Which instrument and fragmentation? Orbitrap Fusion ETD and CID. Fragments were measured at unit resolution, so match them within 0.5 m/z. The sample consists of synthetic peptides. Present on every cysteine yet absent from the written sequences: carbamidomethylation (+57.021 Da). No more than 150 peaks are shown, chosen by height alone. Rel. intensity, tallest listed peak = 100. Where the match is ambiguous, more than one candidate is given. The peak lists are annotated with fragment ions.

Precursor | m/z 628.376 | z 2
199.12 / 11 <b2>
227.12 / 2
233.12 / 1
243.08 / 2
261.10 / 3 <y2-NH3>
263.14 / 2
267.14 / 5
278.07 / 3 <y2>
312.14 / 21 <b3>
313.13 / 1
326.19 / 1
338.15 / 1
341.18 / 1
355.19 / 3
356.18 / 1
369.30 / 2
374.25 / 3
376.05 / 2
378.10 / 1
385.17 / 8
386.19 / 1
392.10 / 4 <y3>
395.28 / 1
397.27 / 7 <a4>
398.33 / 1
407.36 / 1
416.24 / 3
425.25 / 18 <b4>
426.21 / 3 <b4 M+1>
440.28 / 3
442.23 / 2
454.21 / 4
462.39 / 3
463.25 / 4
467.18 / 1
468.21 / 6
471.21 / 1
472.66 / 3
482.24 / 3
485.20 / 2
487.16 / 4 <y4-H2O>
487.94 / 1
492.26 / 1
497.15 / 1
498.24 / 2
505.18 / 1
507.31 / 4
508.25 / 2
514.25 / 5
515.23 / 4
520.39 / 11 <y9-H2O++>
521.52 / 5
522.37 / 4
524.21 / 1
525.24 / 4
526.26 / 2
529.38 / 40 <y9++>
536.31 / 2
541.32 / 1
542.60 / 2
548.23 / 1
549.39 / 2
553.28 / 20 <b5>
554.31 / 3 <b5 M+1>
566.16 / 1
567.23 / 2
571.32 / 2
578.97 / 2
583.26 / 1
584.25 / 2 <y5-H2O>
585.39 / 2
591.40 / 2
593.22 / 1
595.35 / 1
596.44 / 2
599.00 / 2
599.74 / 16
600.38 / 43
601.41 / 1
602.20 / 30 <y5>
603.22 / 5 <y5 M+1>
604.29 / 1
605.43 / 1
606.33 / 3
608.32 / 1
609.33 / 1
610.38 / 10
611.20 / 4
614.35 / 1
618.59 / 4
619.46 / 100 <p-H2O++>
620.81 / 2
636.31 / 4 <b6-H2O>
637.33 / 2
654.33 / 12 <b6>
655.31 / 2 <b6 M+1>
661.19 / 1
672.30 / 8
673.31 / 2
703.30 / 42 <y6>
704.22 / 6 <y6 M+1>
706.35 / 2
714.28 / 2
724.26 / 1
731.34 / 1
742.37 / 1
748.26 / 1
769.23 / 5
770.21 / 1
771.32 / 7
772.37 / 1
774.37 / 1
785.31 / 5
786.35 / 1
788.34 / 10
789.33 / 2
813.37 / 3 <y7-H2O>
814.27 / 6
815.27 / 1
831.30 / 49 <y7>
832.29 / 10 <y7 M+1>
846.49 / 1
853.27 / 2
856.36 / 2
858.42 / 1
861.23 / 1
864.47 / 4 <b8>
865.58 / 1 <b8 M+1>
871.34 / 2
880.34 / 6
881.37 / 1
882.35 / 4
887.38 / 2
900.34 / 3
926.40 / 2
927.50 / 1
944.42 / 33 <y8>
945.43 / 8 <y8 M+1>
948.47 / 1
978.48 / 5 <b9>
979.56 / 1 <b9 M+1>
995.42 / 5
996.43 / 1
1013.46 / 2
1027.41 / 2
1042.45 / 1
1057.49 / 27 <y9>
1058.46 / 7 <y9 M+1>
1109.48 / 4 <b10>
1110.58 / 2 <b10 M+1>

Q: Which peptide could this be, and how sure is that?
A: VVIIQTPINMK 0.99

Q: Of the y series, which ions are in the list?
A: y2, y3, y5, y6, y7, y8 and y9.